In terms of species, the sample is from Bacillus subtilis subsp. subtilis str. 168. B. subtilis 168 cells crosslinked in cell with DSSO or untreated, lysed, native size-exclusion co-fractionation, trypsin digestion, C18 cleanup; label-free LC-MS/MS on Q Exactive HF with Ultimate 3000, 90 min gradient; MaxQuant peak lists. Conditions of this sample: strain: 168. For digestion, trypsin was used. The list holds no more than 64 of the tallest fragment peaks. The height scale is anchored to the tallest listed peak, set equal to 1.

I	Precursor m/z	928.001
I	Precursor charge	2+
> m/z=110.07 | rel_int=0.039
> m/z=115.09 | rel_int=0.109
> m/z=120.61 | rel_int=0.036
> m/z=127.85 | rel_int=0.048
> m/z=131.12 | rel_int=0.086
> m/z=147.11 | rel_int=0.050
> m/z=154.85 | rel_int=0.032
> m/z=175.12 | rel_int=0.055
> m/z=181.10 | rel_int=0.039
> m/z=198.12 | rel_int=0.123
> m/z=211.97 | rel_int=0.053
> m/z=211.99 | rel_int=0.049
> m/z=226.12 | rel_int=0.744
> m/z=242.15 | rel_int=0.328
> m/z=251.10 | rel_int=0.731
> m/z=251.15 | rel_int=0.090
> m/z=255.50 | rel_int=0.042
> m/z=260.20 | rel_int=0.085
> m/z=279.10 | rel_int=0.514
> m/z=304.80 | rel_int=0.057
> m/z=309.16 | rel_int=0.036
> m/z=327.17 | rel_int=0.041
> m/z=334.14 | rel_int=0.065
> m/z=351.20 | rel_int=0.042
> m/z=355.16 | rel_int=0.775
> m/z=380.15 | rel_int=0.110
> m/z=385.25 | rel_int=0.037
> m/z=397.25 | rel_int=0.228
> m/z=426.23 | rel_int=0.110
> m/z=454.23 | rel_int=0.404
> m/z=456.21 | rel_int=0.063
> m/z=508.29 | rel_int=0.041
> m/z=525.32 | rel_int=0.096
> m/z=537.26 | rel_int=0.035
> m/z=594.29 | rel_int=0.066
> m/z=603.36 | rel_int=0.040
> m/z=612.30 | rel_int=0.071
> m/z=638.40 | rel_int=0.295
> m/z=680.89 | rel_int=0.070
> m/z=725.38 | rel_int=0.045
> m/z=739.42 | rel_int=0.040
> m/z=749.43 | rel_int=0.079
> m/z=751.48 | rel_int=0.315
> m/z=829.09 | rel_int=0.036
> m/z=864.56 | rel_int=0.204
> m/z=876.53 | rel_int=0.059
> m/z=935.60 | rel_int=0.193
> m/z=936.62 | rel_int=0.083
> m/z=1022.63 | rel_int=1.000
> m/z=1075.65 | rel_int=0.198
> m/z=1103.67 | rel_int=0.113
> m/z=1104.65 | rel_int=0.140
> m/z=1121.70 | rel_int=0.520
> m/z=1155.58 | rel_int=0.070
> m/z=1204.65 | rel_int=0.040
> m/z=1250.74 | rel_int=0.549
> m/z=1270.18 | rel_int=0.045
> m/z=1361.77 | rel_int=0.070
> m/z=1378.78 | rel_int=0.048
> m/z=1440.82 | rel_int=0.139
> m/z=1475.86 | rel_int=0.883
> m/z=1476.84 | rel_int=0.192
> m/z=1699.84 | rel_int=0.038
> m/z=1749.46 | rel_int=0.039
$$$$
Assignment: DYTPQEVSAIILQHLK
How sure: 99%
Modifications: none | Formula: C84H135N21O26 | Matched intensity: 78% | Backbone bonds with an ion: 13 of 15 | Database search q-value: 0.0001 | From protein: Chaperone protein DnaK (dnaK, P17820)
Matched peaks: 147.11 is y1, 260.20 is y2, 397.25 is y3, 525.32 is y4, 638.40 is y5, 751.48 is y6, 864.56 is y7, 935.60 is y8, 1022.63 is y9, 1121.70 is y10, 1250.74 is y11, 1475.86 is y13, 279.10 is b2, 380.15 is b3, 508.29 is y4-17, 1361.77 is y12-17, 680.89 is y12-18^2+, 251.10 is a2, 198.12 is int. PQ-28, 226.12 is int. PQ, 242.15 is int. LQ, 251.15 is int. HL, 327.17 is int. TPQ, 355.16 is int. PQE, 454.23 is int. PQEV, 456.21 is int. TPQE, 612.30 is int. PQEVSA, 110.07 is imm. H